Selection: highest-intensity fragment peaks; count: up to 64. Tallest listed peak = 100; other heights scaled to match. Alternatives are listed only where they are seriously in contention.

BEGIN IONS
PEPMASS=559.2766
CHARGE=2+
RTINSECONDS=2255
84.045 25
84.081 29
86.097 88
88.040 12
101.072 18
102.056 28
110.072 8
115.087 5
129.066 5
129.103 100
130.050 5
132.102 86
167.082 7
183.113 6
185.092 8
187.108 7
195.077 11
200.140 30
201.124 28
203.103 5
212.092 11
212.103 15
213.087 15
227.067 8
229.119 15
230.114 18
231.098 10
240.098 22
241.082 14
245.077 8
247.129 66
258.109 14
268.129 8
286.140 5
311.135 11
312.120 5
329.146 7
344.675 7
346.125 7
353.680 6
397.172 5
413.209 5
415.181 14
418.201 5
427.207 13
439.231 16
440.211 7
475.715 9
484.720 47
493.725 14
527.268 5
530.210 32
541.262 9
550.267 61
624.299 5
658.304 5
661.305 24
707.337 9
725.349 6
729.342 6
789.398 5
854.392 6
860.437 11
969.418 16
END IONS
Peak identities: immonium L/I at 86.10, y1 at 132.10, y2 at 247.13, p-H2O^2 at 550.27, b9-H2O^2 at 484.72, int PSTED at 530.21, int AK at 200.14, immonium K-NH3 at 84.08, immonium E at 102.06, immonium E-H2O at 84.05, y6 at 661.31, b2-H2O at 240.10, a1 at 101.07, a2 at 230.11, b9-NH3 at 969.42, b4-H2O at 439.23, y2-H2O at 229.12, int TE-H2O at 213.09, b2 at 258.11, b2-NH3 at 241.08, b9^2 at 493.73, int PSTE at 415.18, b8-H2O^2 at 427.21, immonium D at 88.04, y8 at 860.44, b3-H2O at 311.14, int TE at 231.10, int PS at 185.09, int ED at 245.08, int ED-H2O at 227.07, int PST-H2O at 268.13, int TED at 346.13, b3 at 329.15, int PS-H2O at 167.08, b4-NH3 at 440.21, b7-NH3 at 725.35, b8-NH3 at 854.39, b6-NH3 at 624.30, int TE-CO at 203.10, b3-NH3 at 312.12, int PST at 286.14, y7 at 789.40
Assignment: QEAKPSTEDL - very high
Elemental formula: C46H76N12O20
Share of listed intensity explained: 76%
Cleavages seen: 5 of 9
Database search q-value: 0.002
From protein: Small ubiquitin-related modifier 1 (SUMO1, P63165)
Order not fixed by the main ion series: Q1-E2, P5-E8

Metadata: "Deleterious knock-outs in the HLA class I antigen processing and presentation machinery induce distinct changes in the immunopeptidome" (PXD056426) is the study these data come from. Organism of origin: Homo sapiens. Enzyme: none (no digestion step). Which instrument and fragmentation? Q Exactive HF and HCD.